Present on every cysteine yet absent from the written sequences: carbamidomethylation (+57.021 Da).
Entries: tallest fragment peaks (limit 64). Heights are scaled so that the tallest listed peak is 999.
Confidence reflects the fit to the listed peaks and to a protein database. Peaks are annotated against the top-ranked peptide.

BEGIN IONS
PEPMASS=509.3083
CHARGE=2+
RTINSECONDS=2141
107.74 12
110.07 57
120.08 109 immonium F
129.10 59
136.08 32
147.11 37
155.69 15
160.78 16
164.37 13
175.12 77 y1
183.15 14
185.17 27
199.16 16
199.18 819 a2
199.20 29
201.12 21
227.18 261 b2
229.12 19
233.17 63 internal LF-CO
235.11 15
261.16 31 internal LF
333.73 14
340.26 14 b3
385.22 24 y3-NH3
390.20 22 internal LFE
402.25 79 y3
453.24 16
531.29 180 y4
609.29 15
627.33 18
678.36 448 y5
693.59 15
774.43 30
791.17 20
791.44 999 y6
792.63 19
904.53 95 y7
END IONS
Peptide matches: {"LILFENLR": 0.99}
Mods: none
Elemental formula: C48H80N12O12
Precursor error: +0.2 ppm
Share of listed intensity explained: 86%
Cleavages seen: 6 of 7
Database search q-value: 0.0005
Observed mass: 1016.602 Da
Residues whose order the peaks leave open: N6-L7

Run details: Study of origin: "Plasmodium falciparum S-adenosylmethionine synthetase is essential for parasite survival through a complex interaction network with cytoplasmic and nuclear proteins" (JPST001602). The sample: organism: Plasmodium falciparum; strain: NF54; extract: streptavidin pull-down of biotinylated proteins; method: nanoLC-MS/MS Orbitrap Exploris 480 DDA positive mode. The enzyme used for digestion was trypsin. Fragmentation | HCD.